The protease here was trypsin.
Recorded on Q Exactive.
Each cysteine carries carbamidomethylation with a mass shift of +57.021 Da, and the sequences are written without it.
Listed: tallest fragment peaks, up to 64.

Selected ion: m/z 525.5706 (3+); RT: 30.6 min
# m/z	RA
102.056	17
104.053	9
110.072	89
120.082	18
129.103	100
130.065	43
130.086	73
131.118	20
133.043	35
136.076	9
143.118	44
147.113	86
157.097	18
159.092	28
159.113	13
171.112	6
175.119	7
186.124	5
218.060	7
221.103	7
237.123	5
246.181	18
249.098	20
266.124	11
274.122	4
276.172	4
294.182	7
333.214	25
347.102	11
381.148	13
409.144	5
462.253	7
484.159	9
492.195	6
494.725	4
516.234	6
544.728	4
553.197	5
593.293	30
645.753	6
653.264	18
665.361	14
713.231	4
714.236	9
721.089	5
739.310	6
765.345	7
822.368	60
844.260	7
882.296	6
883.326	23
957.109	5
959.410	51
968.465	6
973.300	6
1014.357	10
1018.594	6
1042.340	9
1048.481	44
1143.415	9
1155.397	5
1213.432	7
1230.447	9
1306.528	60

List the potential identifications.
{"VGICGEHGGDMESVK": 0.99}

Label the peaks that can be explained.
y1 (147.11), y2 (246.18), y3 (333.21), y4 (462.25), y5 (593.29), y7 (765.35), y8 (822.37), y9 (959.41), y12^2 (653.26), b2 (157.10), y1-NH3 (130.09), a2 (129.10), int. GI-CO (143.12), int. GI (171.11), int. CG (218.06), int. IC (274.12), int. CGE (347.10), int. CGEH (484.16), immonium E (102.06), immonium M (104.05), immonium H (110.07), immonium C(cam) (133.04)

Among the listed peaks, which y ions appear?
y1, y2, y3, y4, y5, y7, y8, y9 and y12.